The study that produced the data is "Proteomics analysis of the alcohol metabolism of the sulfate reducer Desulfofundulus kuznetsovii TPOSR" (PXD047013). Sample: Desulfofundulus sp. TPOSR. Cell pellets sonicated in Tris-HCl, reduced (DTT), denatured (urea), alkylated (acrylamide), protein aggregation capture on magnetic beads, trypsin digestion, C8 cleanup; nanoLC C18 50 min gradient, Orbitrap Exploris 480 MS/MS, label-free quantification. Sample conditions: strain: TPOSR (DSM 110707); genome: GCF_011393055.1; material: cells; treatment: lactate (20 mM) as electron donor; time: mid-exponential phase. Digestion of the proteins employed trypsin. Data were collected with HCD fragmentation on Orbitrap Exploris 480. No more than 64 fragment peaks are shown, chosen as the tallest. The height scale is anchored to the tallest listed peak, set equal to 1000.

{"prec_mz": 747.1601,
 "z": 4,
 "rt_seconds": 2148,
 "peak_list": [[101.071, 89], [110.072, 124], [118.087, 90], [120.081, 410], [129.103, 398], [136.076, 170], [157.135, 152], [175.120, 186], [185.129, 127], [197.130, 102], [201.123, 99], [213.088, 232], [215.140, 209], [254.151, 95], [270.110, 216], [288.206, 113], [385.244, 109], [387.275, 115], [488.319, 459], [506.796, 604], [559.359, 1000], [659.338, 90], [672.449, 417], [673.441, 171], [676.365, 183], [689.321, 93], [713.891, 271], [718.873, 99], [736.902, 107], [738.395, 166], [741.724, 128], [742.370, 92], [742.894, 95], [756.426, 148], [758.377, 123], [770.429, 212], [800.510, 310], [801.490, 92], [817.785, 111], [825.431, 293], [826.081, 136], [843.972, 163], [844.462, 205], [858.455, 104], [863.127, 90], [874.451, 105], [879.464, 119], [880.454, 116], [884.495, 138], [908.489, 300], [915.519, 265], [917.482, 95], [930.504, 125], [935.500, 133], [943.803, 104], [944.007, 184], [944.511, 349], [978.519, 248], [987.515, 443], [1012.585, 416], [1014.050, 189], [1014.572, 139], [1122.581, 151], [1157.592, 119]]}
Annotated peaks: {"101.071": "imm. Q", "120.081": "imm. F", "157.135": "int. AL-CO", "175.120": "y1", "185.129": "int. AL", "197.130": "b2-H2O", "201.123": "int. IS", "213.088": "int. PD", "215.140": "b2", "254.151": "b3-H2O", "270.110": "int. PDG", "288.206": "y2", "385.244": "b4", "387.275": "y3", "488.319": "y4", "506.796": "y10++", "559.359": "y5", "672.449": "y6", "713.891": "b13++", "742.894": "precursor-NH3++++", "770.429": "b14++", "800.510": "y8", "843.972": "b15++", "858.455": "b8", "908.489": "b16++", "915.519": "y9", "935.500": "b17-NH3++", "944.007": "b17++", "944.511": "b17++ 13C", "978.519": "b18-H2O++", "987.515": "b18++", "1012.585": "y10", "1014.572": "b9", "1157.592": "b22++"}
Possible peptides:
  ITGISEKERIGQNIFEASPDGALATVLR 99%
PTMs: none | Formula: C130H217N37O43 | Calculated mass: 2984.5931 Da | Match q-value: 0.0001 | Protein: PAS domain S-box-containing protein (SAMN02745219_00425, A0A1M6BKA0) | Residues whose order the peaks leave open: I1-T2, G3-I4, S5-E8, I10-N13, G21-A22